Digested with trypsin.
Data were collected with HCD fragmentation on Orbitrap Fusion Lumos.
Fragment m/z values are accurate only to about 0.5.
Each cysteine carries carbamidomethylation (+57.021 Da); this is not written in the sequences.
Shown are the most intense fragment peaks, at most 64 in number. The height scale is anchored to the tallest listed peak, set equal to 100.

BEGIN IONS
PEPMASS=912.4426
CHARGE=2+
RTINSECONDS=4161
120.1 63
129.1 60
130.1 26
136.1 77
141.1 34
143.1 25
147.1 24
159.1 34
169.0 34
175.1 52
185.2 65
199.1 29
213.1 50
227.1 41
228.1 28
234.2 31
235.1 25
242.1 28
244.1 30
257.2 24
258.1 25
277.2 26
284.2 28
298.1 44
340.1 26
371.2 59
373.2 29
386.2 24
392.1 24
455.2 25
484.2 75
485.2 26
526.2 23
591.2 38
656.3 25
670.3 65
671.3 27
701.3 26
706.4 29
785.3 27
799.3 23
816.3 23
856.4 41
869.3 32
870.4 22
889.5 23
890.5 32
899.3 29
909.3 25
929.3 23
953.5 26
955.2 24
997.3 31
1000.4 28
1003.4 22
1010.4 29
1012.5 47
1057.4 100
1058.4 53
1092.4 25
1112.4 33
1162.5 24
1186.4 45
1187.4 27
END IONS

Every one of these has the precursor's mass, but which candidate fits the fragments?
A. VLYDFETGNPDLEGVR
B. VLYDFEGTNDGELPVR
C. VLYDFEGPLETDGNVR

Choice B (VLYDFEGTNDGELPVR). Compare the matched b and y ions: 6 for A, 10 for B and 5 for C.

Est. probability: 0.99
Explained peaks:
175.1 y(1)+
371.2 y(3)+
484.2 y(4)+
670.3 y(6)+
785.3 y(7)+
899.3 y(8)+
1000.4 y(9)+
1057.4 y(10)+
1186.4 y(11)+
213.1 b(2)+
185.2 a(2)+
120.1 imm. F
136.1 imm. Y
485.2 y(4)+ isotope
671.3 y(6)+ isotope
1058.4 y(10)+ isotope
1187.4 y(11)+ isotope